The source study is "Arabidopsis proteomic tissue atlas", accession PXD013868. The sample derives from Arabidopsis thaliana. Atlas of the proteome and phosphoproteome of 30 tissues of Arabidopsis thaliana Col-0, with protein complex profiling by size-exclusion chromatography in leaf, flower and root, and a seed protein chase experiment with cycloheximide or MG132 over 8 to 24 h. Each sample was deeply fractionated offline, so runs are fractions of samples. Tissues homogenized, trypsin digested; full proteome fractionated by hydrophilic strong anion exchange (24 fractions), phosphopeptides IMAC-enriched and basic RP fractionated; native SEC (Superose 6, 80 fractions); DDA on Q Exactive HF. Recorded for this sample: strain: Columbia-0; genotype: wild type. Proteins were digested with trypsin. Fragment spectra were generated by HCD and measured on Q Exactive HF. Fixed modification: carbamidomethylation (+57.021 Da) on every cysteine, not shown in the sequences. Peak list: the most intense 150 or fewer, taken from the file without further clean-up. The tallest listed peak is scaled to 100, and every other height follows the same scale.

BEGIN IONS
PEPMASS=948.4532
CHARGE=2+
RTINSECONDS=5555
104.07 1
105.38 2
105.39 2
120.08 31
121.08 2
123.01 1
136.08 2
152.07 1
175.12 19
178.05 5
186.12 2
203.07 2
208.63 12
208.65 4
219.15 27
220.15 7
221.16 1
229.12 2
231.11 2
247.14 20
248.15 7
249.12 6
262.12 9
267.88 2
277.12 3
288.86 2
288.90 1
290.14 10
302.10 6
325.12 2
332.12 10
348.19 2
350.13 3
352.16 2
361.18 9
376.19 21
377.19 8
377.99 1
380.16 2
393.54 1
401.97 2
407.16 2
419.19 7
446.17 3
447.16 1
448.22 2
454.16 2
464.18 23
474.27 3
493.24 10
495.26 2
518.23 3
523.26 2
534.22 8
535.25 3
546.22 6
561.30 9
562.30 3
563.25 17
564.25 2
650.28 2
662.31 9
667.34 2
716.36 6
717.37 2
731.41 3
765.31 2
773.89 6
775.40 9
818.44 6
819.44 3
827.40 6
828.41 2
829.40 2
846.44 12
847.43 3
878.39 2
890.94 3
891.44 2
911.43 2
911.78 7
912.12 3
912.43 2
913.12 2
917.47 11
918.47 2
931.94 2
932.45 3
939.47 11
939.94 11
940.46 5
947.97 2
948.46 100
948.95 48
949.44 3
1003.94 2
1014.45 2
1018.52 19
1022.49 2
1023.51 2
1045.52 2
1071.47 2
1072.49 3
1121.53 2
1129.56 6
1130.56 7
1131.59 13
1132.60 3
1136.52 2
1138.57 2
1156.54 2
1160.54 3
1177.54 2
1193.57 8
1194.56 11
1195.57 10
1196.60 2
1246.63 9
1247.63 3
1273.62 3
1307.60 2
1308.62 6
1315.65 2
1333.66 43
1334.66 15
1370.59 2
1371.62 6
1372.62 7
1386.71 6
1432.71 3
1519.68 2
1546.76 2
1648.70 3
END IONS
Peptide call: DSFNVSDLTAALKDEDR - 0.99
Explained intensity: 57%; Cleavages seen: 16 of 16; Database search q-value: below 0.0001; Measured neutral mass: 1894.892 Da
Labelled peaks:
y_1: 175.12
y_2: 290.14
y_3: 419.19
y_4: 534.22
y_5: 662.31
y_6: 775.40
y_7: 846.44
y_8: 917.47
y_9: 1018.52
y_10: 1131.59
y_11: 1246.63
y_12: 1333.66
y_12++: 667.34
y_13: 1432.71
y_14: 1546.76
y_14++: 773.89
y_16++: 890.94
b_2: 203.07
b_3: 350.13
b_4: 464.18
b_5: 563.25
b_6: 650.28
b_7: 765.31
b_8: 878.39
b_11: 1121.53
y_7-NH3: 829.40
y_12-H2O: 1315.65
b_3-H2O: 332.12
b_4-H2O: 446.17
b_4-NH3: 447.16
b_5-NH3: 546.22
a_5: 535.25
p-NH3++: 939.94
p++: 948.46
int DL: 229.12
int FN: 262.12
int SFNV: 448.22
immonium F: 120.08
immonium F M+1: 121.08
b_5 M+1: 564.25
y_16++ M+1: 891.44
y_8 M+1: 918.47
p++ M+1: 948.95
y_10 M+1: 1132.60
y_11 M+1: 1247.63
y_12 M+1: 1334.66